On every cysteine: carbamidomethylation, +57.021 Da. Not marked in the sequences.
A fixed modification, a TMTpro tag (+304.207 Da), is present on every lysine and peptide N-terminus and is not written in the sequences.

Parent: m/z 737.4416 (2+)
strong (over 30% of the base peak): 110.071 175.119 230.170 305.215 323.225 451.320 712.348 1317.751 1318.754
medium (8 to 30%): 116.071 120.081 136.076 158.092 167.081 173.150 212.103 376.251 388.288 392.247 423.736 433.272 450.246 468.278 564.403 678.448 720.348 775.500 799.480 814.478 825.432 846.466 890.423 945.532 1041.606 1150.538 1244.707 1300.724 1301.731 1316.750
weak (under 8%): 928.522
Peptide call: QLENGVLQIR
Confidence: 99%
Modifications: only the fixed ones
Molecular formula: C58[13C]7H113N17[15N]2O19
Calculated monoisotopic mass: 1472.8636 Da
Precursor error: +3.4 ppm
Matched intensity: 19%
Bond coverage: 6 of 9
Protein match: Roundabout homolog 1 (ROBO1, Q9Y6N7)
Organism: Homo sapiens
Precursor neutral mass: 1472.869 Da
Residues the ladder does not order: N4-G5, L7-I9
Ions assigned:
m/z 175.119: y1+
m/z 305.215: tag ion
m/z 799.480: y7+
m/z 433.272: b1+
m/z 846.466: b5+
m/z 158.092: y1-NH3+
m/z 945.532: b6+
m/z 1041.606: y9+
m/z 928.522: y8+

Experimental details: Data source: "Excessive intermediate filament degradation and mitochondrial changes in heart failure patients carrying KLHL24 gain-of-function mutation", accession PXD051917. Source organism: Homo sapiens. Protein digestion was performed with trypsin. Mass spectrometer: Orbitrap Exploris 480. Fragmentation method: HCD.